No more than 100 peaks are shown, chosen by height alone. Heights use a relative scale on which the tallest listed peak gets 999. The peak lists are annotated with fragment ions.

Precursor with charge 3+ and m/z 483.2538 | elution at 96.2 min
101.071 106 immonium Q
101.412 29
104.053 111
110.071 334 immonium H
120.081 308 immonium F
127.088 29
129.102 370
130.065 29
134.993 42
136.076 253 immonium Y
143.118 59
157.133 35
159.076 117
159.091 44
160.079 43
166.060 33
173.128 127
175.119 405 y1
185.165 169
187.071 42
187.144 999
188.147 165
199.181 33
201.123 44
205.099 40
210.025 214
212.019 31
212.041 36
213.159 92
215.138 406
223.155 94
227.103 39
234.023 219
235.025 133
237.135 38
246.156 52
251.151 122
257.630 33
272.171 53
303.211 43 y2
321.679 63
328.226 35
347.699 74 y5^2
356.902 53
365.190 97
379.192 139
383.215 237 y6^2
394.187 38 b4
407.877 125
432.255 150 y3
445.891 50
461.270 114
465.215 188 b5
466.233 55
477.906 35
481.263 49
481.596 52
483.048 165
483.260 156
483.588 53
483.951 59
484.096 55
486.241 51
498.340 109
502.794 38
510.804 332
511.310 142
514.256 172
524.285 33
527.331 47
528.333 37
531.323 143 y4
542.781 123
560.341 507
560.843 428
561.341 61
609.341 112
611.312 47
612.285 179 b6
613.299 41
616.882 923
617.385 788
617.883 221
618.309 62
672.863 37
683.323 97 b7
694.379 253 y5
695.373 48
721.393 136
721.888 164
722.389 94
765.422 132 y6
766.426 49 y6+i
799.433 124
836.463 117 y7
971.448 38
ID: HGQAAFAAYVEKR
How sure: very strong
Formula: C65H98N20O18
Monoisotopic mass: 1446.7368 Da
Explained intensity: 23%
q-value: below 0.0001
Taxon: Pseudomonas aeruginosa
Measured neutral mass: 1446.740 Da
Stretches of unproven order: H1-A4

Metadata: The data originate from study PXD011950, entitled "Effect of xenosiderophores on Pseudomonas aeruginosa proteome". The sample was obtained from Pseudomonas aeruginosa PAO1. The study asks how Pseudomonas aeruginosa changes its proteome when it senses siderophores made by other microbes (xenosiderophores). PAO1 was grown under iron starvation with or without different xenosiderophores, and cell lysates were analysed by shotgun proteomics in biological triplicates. The sample: strain: PAO1; material: cell lysate; medium: iron-starvation medium. Peptides were produced with trypsin as the protease. Mass spectrometer: Q Exactive.